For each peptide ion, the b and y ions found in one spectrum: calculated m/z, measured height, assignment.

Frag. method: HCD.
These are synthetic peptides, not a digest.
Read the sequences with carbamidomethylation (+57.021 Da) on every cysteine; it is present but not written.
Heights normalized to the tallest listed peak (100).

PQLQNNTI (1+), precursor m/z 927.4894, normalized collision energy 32
226.119 100 b2
339.203 62 b3
467.261 55 b4
581.304 20 b5
589.294 12 y5
695.347 20 b6
796.395 13 b7

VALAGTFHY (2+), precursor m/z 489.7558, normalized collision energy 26
171.113 67 b2
182.081 14 y1
284.197 32 b3
319.140 18 y2
355.234 9 b4
404.703 26 y7++
440.222 2 y8++
466.208 7 y3
567.256 7 y4
624.278 78 y5
695.315 100 y6
808.399 99 y7
879.436 42 y8

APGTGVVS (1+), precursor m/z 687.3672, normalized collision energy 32
169.097 18 b2
205.118 10 y2
226.119 9 b3
327.166 25 b4
384.188 20 b5
483.256 100 b6
582.325 47 b7
616.330 34 y7

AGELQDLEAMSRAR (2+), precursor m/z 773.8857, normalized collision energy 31
129.066 8 b2
175.119 22 y1
246.156 9 y2
258.108 40 b3
371.193 17 b4
402.257 2 y3
410.708 1 y7++
467.250 100 y8++
489.289 4 y4
499.251 5 b5
524.764 8 y9++
588.793 9 y10++
614.278 14 b6
620.330 4 y5
645.335 44 y11++
691.367 21 y6
709.856 6 y12++
727.362 5 b7
738.367 6 y13++
820.409 9 y7
856.405 4 b8
927.442 2 b9
933.493 16 y8
1048.520 7 y9
1176.579 4 y10
1301.615 4 b12
1372.653 6 b13

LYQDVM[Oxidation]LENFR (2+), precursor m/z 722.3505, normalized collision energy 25
175.119 9 y1
277.155 44 b2
322.187 16 y2
405.213 24 b3
413.200 6 y6++
436.230 30 y3
462.734 4 y7++
520.240 25 b4
565.273 37 y4
584.277 98 y9++
619.309 16 b5
665.808 46 y10++
678.357 43 y5
766.344 9 b6
825.392 80 y6
879.428 6 b7
924.461 40 y7
1008.471 4 b8
1039.488 100 y8
1122.514 2 b9
1167.546 85 y9
1269.582 2 b10
1330.610 6 y10

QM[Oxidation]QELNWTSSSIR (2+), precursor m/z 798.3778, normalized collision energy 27
175.119 15 y1
276.101 30 b2
288.203 6 y2
375.235 15 y3
404.160 6 b3
462.267 18 y4
533.202 9 b4
549.299 45 y5
646.286 6 b5
650.347 76 y6
660.831 3 y11++
734.348 3 y12++
760.329 3 b6
836.426 70 y7
950.469 100 y8
1063.553 52 y9
1192.596 27 y10
1320.654 39 y11

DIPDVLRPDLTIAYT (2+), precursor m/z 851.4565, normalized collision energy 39
120.066 21 y1
229.118 29 b2
283.129 100 y2
326.171 28 b3
441.198 7 b4
453.756 52 b8++
467.250 2 y4
540.266 19 b5
618.335 3 b11++
653.350 3 b6
809.452 40 b7
906.504 71 b8
1021.531 79 b9
1049.563 10 y9
1134.615 17 b10
1162.647 10 y10
1235.663 66 b11
1261.715 9 y11
1348.747 24 b12
1376.742 5 y12
1419.784 29 b13
1473.795 21 y13

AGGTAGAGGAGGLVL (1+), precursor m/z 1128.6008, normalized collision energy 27
231.170 2 y2
287.135 3 b4
344.254 2 y3
358.172 7 b5
415.194 11 b6
458.297 2 y5
486.231 18 b7
529.334 4 y6
543.252 17 b8
586.356 16 y7
600.274 27 b9
643.377 44 y8
671.311 52 b10
714.414 13 y9
728.332 20 b11
771.436 41 y10
785.354 39 b12
842.473 17 y11
898.438 100 b13
943.521 4 y12
997.506 97 b14
1000.542 9 y13
1057.564 2 y14

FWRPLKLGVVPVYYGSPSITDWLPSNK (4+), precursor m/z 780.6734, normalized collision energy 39
147.113 12 y1
261.156 19 y2
334.155 3 b2
348.188 15 y3
445.241 100 y4
490.256 18 b3
499.800 2 b8++
549.335 2 b9++
558.325 12 y5
598.869 6 b10++
629.327 4 y11++
647.395 5 b11++
696.929 5 b12++
700.393 6 b5
744.404 10 y6
778.461 6 b13++
828.488 5 b6
859.431 7 y7
859.993 2 b14++
932.019 2 b16++
941.572 3 b7
960.479 10 y8
962.478 2 y17++
991.539 2 y26+++
1073.563 2 y9
1097.662 5 b9
1160.595 4 y10
1188.641 2 b21++
1196.730 11 b10
1257.647 3 y11
1392.851 2 b12

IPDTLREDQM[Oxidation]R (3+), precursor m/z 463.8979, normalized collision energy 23
211.144 5 b2
450.213 2 y3
532.761 7 y8++
590.275 21 y9++
638.801 100 y10++